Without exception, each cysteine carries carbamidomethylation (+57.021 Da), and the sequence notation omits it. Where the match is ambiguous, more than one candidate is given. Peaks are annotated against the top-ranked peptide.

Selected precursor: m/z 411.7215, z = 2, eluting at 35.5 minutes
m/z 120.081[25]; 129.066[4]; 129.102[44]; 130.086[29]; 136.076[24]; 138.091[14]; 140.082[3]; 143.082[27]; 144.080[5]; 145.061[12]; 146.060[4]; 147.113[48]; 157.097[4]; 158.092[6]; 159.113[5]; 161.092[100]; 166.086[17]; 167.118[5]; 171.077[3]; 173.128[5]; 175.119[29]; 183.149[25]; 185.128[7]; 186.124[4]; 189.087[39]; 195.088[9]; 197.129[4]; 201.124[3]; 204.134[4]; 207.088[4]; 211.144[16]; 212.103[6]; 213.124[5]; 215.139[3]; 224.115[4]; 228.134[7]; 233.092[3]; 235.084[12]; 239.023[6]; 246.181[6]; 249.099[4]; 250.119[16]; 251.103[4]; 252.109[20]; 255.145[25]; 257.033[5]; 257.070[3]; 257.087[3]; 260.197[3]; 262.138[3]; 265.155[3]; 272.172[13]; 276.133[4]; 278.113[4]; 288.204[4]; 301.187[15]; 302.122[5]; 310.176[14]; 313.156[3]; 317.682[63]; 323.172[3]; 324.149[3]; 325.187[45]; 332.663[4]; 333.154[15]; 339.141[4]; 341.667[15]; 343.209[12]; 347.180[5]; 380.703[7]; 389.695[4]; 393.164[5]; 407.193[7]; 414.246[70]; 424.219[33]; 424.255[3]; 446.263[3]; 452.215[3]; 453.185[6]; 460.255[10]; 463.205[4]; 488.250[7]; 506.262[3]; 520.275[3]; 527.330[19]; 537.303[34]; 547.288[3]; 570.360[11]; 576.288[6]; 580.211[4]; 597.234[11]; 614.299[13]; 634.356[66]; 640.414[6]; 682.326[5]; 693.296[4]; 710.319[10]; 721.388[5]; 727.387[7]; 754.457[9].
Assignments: 147.11 is y1+ +K, 310.18 is y2+ +Y, 424.22 is y3+ +N, 537.30 is y4+ +L, 634.36 is y5+ +P, 317.68 is y5++, 721.39 is y6+ +S, 189.09 is b2+ +TS, 129.10 is y1-H2O+, 130.09 is y1-NH3+, 407.19 is y3-NH3+, 520.28 is y4-NH3+, 171.08 is b2-H2O+, 161.09 is a2+, 325.19 is int(PLN), 488.25 is int(PLNY), 136.08 is Y immonium
Ranked matches: {"TSPLNYK": "99%"}
Modifications: none
Bonds covered: 6 of 6
Observed mass: 821.428 Da

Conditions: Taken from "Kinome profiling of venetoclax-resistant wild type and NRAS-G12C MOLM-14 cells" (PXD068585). The sample was obtained from Homo sapiens. Recorded for this sample: strain: MOLM-14; material: cells; genotype: NRAS G12C; extract: multiplexed kinase inhibitor bead enrichment. The peptides result from digestion with trypsin. Instrument and fragmentation method: Q Exactive HF, HCD.